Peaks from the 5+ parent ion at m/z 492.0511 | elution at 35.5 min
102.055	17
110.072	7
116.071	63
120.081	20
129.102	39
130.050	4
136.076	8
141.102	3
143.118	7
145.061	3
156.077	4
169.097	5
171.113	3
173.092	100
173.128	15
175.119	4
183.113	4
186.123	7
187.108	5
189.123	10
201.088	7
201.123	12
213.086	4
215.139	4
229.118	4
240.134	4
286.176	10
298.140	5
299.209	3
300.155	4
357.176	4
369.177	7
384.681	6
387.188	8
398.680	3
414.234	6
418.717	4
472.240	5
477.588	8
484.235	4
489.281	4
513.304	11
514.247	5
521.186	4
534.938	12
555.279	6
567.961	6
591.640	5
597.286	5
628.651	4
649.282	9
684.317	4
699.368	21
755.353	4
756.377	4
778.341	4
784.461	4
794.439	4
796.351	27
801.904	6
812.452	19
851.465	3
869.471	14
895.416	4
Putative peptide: KEEPAEAVGDWRKNIEDKADR, probability 90%
Modified residues: none
Elemental formula: C104H166N32O37
Precursor mass error: +4.0 ppm
Cleavages seen: 9 of 20
Source protein: Troponin I (B9VJM2)
Protein positions: 144-164
Order not shown by the fragments: K1-E3, G9-D10, W11-D17, K18-D20
What each peak is: E immonium 102.055, y13^3 534.938, y11^3 477.588, b3 387.188, b3-H2O 369.177, y14^3 567.961, y13^2 801.904, b5 555.279, y15^3 591.640, y1 175.119, b7 755.353, b8-H2O^2 418.717, b4 484.235, b6 684.317, b2-H2O 240.134, y4 489.281

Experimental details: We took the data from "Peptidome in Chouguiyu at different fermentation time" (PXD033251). Organism of origin: Siniperca chuatsi. Conditions of this sample: material: fermented fish (Chouguiyu); treatment: spontaneous fermentation; time: 8 days fermentation; extract: peptide extract (0.01 M HCl, ethanol deproteinised). The peptides were analyzed without enzymatic digestion. Tandem mass spectra were obtained on Q Exactive HF by means of HCD fragmentation.